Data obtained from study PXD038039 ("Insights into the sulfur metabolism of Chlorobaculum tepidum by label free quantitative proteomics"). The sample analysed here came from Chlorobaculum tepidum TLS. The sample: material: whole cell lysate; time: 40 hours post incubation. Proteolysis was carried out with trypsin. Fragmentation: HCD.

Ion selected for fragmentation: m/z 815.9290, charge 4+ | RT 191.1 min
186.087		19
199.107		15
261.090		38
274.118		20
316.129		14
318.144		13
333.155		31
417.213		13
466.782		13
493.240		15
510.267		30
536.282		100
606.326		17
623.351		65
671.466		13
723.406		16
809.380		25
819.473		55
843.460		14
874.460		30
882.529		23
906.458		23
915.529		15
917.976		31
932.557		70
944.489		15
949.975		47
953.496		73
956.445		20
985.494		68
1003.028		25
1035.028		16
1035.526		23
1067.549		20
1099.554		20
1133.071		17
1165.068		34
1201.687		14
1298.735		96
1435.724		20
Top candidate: NPANLLPVIMEVASGVRPM(ox)LSVFGTDYPTR
How sure: fairly high
Mods: oxidation on M19
Chemical formula: C145H234N38O43S2
Matched intensity: 76%
Backbone bonds with an ion: 12 of 29
Organism: Chlorobaculum tepidum
Labelled peaks:
186.087		19 "AN internal"
199.107		15 "PT internal"
261.090		38 "ME internal"
274.118		20 "unknown"
316.129		14 "unknown"
318.144		13 "unknown"
333.155		31 "unknown"
417.213		13 "unknown"
466.782		13 "unknown"
493.240		15 "b5-NH3"
510.267		30 "b5"
536.282		100 "y4"
606.326		17 "b6-NH3"
623.351		65 "b6"
671.466		13 "unknown"
723.406		16 "unknown"
809.380		25 "y7"
819.473		55 "b8"
843.460		14 "unknown"
874.460		30 "y16-CH4SO++"
882.529		23 "unknown"
906.458		23 "y16++"
915.529		15 "b9-NH3"
917.976		31 "y17-CH4SO++"
932.557		70 "b9"
944.489		15 "unknown"
949.975		47 "y17++"
953.496		73 "y18-CH4SO++"
956.445		20 "y8"
985.494		68 "y18++"
1003.028		25 "y19-CH4SO++"
1035.028		16 "y19++"
1035.526		23 "y19++ M+1"
1067.549		20 "y20-CH4SO++"
1099.554		20 "y20++"
1133.071		17 "y21-CH4SO++"
1165.068		34 "y21++"
1201.687		14 "unknown"
1298.735		96 "unknown"
1435.724		20 "b27-H2O++"